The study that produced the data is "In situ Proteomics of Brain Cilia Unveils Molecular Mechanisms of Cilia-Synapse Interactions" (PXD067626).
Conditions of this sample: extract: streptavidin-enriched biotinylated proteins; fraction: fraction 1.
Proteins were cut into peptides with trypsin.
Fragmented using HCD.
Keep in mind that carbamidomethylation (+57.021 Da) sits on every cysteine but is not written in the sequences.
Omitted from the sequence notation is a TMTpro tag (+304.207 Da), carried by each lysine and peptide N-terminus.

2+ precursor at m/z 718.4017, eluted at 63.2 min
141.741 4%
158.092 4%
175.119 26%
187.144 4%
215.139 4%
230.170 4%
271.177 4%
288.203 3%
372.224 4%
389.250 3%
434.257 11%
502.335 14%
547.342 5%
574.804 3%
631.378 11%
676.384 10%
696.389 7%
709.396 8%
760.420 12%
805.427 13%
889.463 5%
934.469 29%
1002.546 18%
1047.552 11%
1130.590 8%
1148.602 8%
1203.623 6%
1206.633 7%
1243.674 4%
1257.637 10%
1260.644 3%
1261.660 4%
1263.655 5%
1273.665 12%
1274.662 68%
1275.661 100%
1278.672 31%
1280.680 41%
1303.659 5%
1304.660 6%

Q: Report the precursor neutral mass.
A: 1434.789 Da, from (m/z − 1.00728) × 2.

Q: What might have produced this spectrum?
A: ELEEEITLR
Estimated confidence: 0.99
Also possible: nothing close

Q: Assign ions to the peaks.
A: y1 175.119, y2 288.203, y3 389.250, y4 502.335, y5 631.378, y6 760.420, y7 889.463, y8 1002.546, b1 434.257, b2 547.342, b3 676.384, b4 805.427, b5 934.469, b6 1047.552, b7 1148.602, y1-NH3 158.092, y2-NH3 271.177, y3-NH3 372.224, b7-H2O 1130.590, b8-H2O 1243.674, precursor-H2O++ 709.396, int. IT-CO 187.144, int. IT 215.139

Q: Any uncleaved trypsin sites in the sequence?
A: No site was missed.

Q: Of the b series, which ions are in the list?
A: b1, b2, b3, b4, b5, b6 and b7.

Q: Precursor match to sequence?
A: The calculated m/z is 718.4018, so the error is -0.2 ppm.

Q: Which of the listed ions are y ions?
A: y1, y2, y3, y4, y5, y6, y7 and y8.